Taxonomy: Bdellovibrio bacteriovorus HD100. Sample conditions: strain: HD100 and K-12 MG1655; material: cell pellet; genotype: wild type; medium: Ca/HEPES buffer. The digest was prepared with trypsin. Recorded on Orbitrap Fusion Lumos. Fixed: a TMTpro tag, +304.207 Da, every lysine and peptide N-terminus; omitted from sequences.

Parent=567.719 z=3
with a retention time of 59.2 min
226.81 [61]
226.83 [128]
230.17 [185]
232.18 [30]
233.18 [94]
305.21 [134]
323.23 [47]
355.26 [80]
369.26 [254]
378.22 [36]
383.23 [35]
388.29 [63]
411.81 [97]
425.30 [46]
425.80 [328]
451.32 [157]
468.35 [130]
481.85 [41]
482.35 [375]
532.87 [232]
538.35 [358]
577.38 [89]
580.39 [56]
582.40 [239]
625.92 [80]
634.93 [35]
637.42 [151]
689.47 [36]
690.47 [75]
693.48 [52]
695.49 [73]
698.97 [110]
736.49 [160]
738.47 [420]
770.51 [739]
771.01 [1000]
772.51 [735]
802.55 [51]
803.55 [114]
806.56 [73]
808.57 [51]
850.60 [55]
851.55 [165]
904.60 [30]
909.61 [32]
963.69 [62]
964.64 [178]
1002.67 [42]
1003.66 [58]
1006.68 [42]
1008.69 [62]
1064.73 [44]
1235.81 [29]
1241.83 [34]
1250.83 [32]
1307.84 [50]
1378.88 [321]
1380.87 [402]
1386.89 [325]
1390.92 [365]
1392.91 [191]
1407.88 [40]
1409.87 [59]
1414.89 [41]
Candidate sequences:
* KLITVSK	99%
Modified residues: only the fixed ones | Molecular formula: C60[13C]21H144N12[15N]6O19 | Theoretical neutral mass: 1700.1382 Da | Backbone bonds with an ion: 6 of 6 | Residues the ladder does not order: none
Ion assignments:
y1 451.32
y2 538.35
y3 637.42
y4 738.47
y5 851.55
y6 964.64
b1^2 369.26
b2 850.60
b2^2 425.80
b3 963.69
b3^2 482.35
b4 1064.73
b4^2 532.87
b5^2 582.40
b6 1250.83
b6^2 625.92
tag ion 305.21